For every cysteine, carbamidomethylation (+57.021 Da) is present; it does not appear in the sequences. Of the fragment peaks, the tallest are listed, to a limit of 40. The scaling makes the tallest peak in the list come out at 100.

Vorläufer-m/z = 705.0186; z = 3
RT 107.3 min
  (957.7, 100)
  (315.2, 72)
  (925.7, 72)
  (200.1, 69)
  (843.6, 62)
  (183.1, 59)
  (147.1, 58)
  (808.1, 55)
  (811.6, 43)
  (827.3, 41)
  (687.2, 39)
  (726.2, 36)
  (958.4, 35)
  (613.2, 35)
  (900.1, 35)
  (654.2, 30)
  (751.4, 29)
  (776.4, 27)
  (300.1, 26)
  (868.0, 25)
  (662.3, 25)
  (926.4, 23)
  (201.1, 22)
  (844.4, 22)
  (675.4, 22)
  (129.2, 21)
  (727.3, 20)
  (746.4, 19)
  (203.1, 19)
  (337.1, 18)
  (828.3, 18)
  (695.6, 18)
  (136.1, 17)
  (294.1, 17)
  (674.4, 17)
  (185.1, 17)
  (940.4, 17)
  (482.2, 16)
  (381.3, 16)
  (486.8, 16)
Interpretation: AQDLALNYHFLTPFTSM[+15.9949]K
Match confidence: very high
PTMs: oxidation on M17 | Elemental formula: C97H145N23O28S | Monoisotopic mass: 2112.0350 Da | Backbone bonds with an ion: 13 of 17 | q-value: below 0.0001 | Protein's organism: Mus musculus | Residues whose order the peaks leave open: A1-Q2, N7-Y8, H9-F10, P13-F14
Labelled peaks: 147.1: y1; 294.1: y2; 381.3: y3; 482.2: y4; 726.2: y6; 827.3: y7; 940.4: y8; 613.2: y10++; 751.4: y12++; 808.1: y13++; 843.6: y14++; 900.1: y15++; 957.7: y16++; 200.1: b2; 129.2: y1-H2O; 183.1: b2-NH3; 315.2: b3 or y5++; 136.1: Imm-Y; 727.3: y6 isotope; 828.3: y7 isotope

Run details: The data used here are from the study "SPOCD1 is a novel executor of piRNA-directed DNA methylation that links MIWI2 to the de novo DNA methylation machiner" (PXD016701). The biological material was derived from Mus musculus. The study asks how the piRNA-guided protein MIWI2 directs de novo DNA methylation of young transposable elements in male foetal germ cells. Anti-HA affinity purifications from foetal testes of mice carrying HA-tagged SPOCD1 were compared with the same purification from wild-type testes to find SPOCD1-associated proteins, with lysates treated with benzonase. Sample details: material: foetal testis; time: embryonic day 16.5; genotype: Spocd1 HA-tagged (Spocd1HA/+); treatment: benzonase; extract: anti-HA immunoprecipitation. The proteins underwent trypsin digestion. MS2 spectra: HCD, acquired on Orbitrap Fusion Lumos. The fragment scans are low resolution (about ±0.5 m/z).